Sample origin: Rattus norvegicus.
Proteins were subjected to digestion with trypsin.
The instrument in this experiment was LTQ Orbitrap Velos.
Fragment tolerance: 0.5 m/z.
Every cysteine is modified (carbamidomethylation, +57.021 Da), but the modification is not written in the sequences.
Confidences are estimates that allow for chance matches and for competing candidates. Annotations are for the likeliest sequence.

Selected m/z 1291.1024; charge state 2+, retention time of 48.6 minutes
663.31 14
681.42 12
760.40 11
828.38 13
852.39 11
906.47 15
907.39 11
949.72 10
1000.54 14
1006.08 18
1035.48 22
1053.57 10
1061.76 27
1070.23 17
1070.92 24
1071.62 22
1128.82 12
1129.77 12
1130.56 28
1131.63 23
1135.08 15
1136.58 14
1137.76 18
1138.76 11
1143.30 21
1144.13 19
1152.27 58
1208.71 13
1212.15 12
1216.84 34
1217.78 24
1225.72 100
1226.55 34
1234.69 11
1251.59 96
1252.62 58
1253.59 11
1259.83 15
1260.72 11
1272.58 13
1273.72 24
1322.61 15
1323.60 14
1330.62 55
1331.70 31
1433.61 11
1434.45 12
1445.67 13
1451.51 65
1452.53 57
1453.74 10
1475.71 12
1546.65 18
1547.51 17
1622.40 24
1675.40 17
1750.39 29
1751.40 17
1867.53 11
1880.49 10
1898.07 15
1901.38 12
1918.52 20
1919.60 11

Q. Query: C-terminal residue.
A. Residue: leucine or isoleucine (L/I).

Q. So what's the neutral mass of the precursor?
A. M = (m/z − 1.00728) × 2 = 2580.190 Da.

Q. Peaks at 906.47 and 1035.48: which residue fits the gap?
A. For a gap of 129.01, the match is glutamate (E), with residue mass 129.04.

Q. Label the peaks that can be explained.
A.
* 1130.56 = y9
* 1330.62 = y11 +AE
* 1445.67 = y12 +D
* 1546.65 = y13 +T
* 663.31 = b5
* 906.47 = b7 +NE
* 1035.48 = b8 +E
* 1251.59 = b10 +TD
* 1322.61 = b11 +A
* 1451.51 = b12 +E
* 1622.40 = b14 +GN
* 1006.08 = b17(2+) +KFL
* 1152.27 = b19(2+) +EY
* 1225.72 = b20(2+) +F
* 760.40 = b6-NH3
* 1433.61 = b12-H2O
* 1434.45 = b12-NH3
* 1136.58 = b9 or y19-H2O(2+)
* 907.39 = b7 isotope
* 1131.63 = y9 isotope
* 1252.62 = b10 isotope
* 1323.60 = b11 isotope
* 1331.70 = y11 isotope
* 1452.53 = b12 isotope
* 1547.51 = y13 isotope

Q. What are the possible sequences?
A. KYELENEETDAEGNKFLEYFI
Confidence in the match: secure

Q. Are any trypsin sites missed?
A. The count is 2, after K1 and K15.

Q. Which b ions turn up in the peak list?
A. b5, b7, b8, b10, b11, b12, b14, b17, b19 and b20.

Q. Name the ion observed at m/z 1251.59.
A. The ion b10 accounts for m/z 1251.59: the first 10 residues (KYELENEETD), charge 1+.

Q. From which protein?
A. Lengsin (Lgsn, Q7TT51), residues 541 to 561.